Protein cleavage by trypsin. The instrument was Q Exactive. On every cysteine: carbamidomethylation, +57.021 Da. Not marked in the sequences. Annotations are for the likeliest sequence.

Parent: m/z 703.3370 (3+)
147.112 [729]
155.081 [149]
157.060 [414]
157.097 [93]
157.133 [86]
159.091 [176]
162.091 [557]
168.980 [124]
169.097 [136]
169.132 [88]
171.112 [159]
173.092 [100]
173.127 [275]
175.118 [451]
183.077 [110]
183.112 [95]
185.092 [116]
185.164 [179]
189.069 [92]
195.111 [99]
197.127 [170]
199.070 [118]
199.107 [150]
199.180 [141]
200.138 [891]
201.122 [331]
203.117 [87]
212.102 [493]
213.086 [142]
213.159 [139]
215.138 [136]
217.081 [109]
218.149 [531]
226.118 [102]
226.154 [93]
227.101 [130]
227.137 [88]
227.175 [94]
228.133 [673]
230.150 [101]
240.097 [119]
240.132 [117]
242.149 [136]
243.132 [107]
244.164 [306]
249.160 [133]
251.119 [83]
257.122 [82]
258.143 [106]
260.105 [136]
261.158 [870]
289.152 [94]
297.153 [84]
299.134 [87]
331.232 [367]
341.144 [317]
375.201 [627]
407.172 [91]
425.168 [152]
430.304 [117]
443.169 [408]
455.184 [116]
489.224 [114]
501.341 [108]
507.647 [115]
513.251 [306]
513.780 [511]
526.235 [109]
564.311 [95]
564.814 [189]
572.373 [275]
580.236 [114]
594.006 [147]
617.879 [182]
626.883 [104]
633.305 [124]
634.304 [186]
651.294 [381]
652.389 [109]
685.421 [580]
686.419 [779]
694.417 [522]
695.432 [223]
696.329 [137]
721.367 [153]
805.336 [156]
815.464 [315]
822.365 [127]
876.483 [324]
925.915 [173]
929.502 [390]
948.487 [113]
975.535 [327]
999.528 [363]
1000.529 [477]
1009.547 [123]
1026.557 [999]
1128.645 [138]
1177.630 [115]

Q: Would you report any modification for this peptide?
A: No modifications to list.

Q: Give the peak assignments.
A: 147.11 = y1 +K, 218.15 = y2 +A, 331.23 = y3 +I, 430.30 = y4 +V, 501.34 = y5 +A, 572.37 = y6 +A, 686.42 = y7 +N, 815.46 = y8 +E, 929.50 = y9 +N, 1026.56 = y10 +P, 513.78 = y10²⁺, 228.13 = b2 +NL, 375.20 = b3 +F, 634.30 = b5 +MQ, 822.37 = b7 +MG, 201.12 = y2-NH3, 805.34 = b7-NH3, 200.14 = a2, 242.15 = internal-AAV, 257.12 = internal-NAA, 341.14 = internal-EPN, 407.17 = internal-FMQ, 455.18 = internal-PNEN

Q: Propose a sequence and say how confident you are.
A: NLFMQMGMEPNENAAVIAK
Chance of being right: 99%

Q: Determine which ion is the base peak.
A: The peak at m/z 1026.557 comes from y10, that is, the last 10 residues (PNENAAVIAK), charge 1+.